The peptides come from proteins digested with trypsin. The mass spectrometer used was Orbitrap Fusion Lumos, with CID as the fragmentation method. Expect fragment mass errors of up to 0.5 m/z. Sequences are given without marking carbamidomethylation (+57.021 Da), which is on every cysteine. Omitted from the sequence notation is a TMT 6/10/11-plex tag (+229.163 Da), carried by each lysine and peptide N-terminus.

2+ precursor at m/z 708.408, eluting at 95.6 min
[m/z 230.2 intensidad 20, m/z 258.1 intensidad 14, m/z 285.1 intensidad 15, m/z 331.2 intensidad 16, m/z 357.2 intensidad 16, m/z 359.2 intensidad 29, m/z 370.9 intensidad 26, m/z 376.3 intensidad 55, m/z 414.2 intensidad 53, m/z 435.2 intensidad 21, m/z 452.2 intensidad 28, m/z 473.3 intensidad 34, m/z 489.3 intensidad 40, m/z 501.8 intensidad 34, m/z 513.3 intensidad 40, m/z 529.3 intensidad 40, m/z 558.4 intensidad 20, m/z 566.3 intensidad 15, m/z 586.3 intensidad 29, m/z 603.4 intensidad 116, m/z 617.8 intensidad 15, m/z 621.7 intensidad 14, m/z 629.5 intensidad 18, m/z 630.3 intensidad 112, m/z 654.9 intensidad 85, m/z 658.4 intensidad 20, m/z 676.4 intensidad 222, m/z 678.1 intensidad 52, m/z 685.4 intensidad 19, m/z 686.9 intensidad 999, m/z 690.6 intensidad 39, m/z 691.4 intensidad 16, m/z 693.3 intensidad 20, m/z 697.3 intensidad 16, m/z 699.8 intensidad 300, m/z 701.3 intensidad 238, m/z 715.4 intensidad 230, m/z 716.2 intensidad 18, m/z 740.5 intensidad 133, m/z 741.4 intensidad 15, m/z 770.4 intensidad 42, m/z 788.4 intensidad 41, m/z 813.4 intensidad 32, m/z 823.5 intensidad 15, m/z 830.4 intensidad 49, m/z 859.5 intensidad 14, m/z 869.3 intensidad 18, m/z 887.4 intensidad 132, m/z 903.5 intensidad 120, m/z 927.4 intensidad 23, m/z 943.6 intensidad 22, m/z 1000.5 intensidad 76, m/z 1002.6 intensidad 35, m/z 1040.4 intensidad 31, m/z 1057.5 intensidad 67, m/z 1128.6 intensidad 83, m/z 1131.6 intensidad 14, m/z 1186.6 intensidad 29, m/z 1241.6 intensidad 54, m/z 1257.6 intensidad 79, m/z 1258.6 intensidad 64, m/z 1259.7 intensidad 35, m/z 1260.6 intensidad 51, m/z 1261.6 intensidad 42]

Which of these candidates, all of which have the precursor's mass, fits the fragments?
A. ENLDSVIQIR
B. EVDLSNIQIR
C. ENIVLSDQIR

Final answer: A, ENLDSVIQIR. Matching the b and y ions to the spectrum gives 14 for A, 7 for B and 11 for C.

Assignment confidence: 99%
Fragment assignments: prec-H2O++ at 699.8 | b4+ at 701.3 | y6+ at 715.4 | b6+ at 887.4 | b8+ at 1128.6 | b7+ at 1000.5 | y9+ at 1057.5 | b9+ at 1241.6 | y7+ at 830.4 | b5-H2O+ at 770.4 | b5+ at 788.4 | y4+ at 529.3 | b2+ at 473.3 | y7-NH3+ at 813.4 | b1+ at 359.2 | b3+ at 586.3 | y8+ at 943.6 | y6+ M+1 at 716.2